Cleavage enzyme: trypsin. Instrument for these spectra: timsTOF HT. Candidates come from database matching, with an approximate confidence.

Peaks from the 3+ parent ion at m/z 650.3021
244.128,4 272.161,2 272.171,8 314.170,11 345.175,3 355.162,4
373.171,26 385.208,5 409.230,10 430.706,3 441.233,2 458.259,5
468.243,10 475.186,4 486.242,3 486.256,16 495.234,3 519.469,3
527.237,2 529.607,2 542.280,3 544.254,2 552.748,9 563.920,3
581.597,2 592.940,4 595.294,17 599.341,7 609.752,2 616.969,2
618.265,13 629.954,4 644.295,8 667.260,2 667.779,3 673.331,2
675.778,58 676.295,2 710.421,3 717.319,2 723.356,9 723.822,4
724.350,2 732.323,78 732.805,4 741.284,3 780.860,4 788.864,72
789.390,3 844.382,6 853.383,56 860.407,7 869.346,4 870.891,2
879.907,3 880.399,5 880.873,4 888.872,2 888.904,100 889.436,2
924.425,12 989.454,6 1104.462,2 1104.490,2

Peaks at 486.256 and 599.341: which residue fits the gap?
Subtraction gives 113.085, which matches the residue mass of leucine or isoleucine (L/I) (113.084).

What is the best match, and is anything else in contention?
1. TAAELIDMDEHQGEHPR	high, 99%

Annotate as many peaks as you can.
244.13 -> b3, 272.17 -> y2, 314.17 -> AEL internal, 345.18 -> a4, 355.16 -> b4-H2O, 373.17 -> b4, 385.21 -> AAEL internal, 409.23 -> y3, 430.71 -> y7²⁺, 458.26 -> a5, 468.24 -> b5-H2O, 475.19 -> IDMD internal, 486.26 -> b5, 495.23 -> y8²⁺, 552.75 -> y9²⁺, 592.94 -> y15³⁺, 595.29 -> y5, 599.34 -> b6, 609.75 -> y10-NH3²⁺, 618.27 -> y10²⁺, 644.30 -> prec-H2O³⁺, 667.26 -> y11-NH3²⁺, 675.78 -> y11²⁺, 723.36 -> y6, 732.32 -> y12²⁺, 788.86 -> y13²⁺, 844.38 -> y14-H2O²⁺, 853.38 -> y14²⁺, 860.41 -> y7, 879.91 -> y15-H2O²⁺, 880.40 -> y15-NH3²⁺, 888.90 -> y15²⁺, 924.43 -> y16²⁺, 989.45 -> y8, 1104.49 -> y9